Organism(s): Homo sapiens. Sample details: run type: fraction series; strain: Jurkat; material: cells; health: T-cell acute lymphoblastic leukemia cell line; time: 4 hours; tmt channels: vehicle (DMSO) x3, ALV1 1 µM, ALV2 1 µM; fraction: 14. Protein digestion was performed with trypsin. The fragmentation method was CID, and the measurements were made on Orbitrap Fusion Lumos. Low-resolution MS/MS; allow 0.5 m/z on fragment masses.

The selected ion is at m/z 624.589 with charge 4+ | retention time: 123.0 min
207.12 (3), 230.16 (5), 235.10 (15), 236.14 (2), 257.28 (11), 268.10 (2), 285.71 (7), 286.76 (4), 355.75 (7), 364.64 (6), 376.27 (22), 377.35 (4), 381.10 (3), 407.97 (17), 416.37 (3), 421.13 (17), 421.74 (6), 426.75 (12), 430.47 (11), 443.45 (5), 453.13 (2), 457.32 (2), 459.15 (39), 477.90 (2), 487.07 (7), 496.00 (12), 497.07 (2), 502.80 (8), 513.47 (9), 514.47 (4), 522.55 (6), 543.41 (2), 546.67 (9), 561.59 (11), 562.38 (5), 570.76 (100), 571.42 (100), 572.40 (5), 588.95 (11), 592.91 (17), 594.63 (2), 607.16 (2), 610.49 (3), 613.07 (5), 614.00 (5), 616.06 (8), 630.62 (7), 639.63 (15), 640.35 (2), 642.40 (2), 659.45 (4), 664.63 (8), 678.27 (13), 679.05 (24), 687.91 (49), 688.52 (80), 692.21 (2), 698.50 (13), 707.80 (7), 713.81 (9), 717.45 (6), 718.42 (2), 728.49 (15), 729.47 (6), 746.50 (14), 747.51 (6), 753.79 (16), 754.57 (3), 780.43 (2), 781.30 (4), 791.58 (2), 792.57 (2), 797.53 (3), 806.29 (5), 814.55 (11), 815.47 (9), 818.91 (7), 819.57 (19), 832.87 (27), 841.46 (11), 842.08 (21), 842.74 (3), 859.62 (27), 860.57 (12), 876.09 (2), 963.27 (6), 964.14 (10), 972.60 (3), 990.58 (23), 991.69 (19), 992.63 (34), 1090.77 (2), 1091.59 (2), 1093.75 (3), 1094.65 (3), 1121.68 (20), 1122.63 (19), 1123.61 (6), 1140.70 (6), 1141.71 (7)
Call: [+229.1629]-QTLSSIMMPHPASAPFGHK[+229.1629], 99%
Theoretical neutral mass: 2494.3231 Da; Backbone bonds with an ion: 11 of 18; Protein: Mediator of RNA polymerase II transcription subunit 17 (MED17, Q9NVC6); Organism: Homo sapiens
Peak identities: 257.28 y(2)^2 | 376.27 y(1) | 377.35 y(1) isotope | 407.97 y(5)^2 | 426.75 y(10)^3 | 430.47 b(6)^2 | 459.15 y(11)^3 | 502.80 y(12)^3 | 513.47 y(2) | 514.47 y(2) isotope | 546.67 y(13)^3 | 570.76 y(9)^2 | 639.63 y(10)^2 | 659.45 b(4) | 678.27 b(10)^2 | 687.91 y(11)^2 | 717.45 y(4) | 718.42 y(4) isotope | 728.49 b(5)-H2O | 746.50 b(5) | 747.51 b(5) isotope | 753.79 y(12)^2 or b(12)-H2O^2 | 814.55 y(5) | 841.46 b(14)^2 | 859.62 b(6) | 860.57 b(6) isotope | 990.58 b(7) | 1121.68 b(8) | 1140.70 y(9)